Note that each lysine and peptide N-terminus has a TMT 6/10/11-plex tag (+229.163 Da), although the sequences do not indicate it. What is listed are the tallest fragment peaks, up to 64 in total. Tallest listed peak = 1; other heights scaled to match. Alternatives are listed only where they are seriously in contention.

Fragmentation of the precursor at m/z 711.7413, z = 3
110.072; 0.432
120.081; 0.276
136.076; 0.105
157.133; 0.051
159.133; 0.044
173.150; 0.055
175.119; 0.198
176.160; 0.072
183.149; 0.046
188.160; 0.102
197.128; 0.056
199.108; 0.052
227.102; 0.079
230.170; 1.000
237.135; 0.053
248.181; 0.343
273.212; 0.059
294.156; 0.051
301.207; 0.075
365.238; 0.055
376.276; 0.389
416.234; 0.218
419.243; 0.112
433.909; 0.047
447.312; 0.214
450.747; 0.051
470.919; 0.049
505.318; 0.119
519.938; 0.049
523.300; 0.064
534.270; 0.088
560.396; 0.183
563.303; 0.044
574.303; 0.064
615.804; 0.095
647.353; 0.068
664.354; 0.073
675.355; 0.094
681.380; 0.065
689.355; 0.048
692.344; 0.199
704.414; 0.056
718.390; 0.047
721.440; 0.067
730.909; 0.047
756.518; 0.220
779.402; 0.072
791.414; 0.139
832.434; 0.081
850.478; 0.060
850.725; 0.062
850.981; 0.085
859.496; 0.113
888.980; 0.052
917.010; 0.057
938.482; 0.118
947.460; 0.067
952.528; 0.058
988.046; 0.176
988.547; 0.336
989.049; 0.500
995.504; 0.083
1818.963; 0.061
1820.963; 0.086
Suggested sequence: ADFEVFGPREPVLAK
Confidence: high
Elemental formula: C94[13C]8H159N21[15N]2O26; Monoisotopic mass: 2132.2036 Da; Precursor error: -0.7 ppm; Explained intensity: 45%; Backbone bonds with an ion: 11 of 14; Order not fixed by the main ion series: P8-E10, P11-V12
Matched peaks: 120.081 imm(F), 230.170 cleaved tag, 273.212 a1, 301.207 b1, 376.276 y1, 416.234 b2, 447.312 y2, 560.396 y3, 563.303 b3, 664.354 a4, 689.355 b10^2+, 692.344 b4, 721.440 y11^2+, 756.518 y5, 791.414 b5, 850.981 y13-NH3^2+, 859.496 y13^2+, 917.010 y14^2+, 938.482 b6, 995.504 b7

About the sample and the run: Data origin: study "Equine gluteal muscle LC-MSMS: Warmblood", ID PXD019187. Derived from Equus caballus. Digestion was done with trypsin. Measured on Q Exactive HF.